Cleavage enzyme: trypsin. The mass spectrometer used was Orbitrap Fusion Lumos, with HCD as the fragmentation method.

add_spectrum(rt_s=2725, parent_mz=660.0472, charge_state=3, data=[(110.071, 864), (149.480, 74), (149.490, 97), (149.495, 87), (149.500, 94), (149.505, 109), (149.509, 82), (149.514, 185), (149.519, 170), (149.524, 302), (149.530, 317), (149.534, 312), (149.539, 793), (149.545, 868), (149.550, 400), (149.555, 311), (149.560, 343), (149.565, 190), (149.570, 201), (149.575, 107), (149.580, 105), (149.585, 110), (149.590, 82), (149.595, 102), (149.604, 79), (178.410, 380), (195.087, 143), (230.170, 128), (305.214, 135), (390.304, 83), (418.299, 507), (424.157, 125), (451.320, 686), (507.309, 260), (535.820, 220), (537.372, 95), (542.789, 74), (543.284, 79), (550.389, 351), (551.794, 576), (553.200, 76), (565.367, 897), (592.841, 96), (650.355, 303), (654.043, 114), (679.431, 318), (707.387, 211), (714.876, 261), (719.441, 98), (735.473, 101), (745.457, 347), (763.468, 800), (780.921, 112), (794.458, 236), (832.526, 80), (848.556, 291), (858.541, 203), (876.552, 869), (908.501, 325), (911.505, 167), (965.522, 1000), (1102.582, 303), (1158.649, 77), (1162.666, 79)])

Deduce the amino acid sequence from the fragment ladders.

A neutral mass of 1977.120 Da follows from the precursor at m/z 660.0472 with charge 3+.

y ions: C-terminus first, starting mass water plus a proton (19.018):
y1 451.320: +432.302 = K(+304.21)
y2 550.389: +99.069 = V
y3 679.431: +129.042 = E
y4 794.458: +115.027 = D
y5 908.501: +114.043 = N
y6 965.522: +57.021 = G
y7 1102.582: +137.060 = H
Step from the final y ion to the whole peptide (MH+): 875.55 = residues left unassigned

b series from the N-terminal end, starting value H+ (1.007):
b1 418.299: +417.292 = L/I with the terminal +304.21
b2 565.367: +147.068 = F
b4 763.468: +198.101 = a mass that would fit P + T
b5 876.552: +113.084 = L/I

From these steps alone: [TMTpro]-LF[198.101 Da]LHGNDEVK[TMTpro]. Leu and Ile weigh the same, so both are written L.

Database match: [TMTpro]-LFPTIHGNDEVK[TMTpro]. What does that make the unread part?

198.101 Da is PT, whose residues add up to 198.100.
Calculated mass 1977.118 Da; observed 1977.120 Da.

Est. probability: 99%
Fragment matches:
ion	m/z
imm. H	110.071
internal HG	195.087
cleaved tag	305.214
a1	390.304
b1	418.299
internal HGND	424.157
y1	451.320
b6++	507.309
b7++	535.820
a2	537.372
y7-H2O++	542.789
y7-NH3++	543.284
y2	550.389
y7++	551.794
b2	565.367
b8++	592.841
b9++	650.355
precursor-H2O+++	654.043
y3	679.431
y10++	707.387
b10++	714.876
a4	735.473
b4-H2O	745.457
b4	763.468
y11++	780.921
y4	794.458
a5	848.556
b5-H2O	858.541
b5	876.552
y5	908.501
y6	965.522
y7	1102.582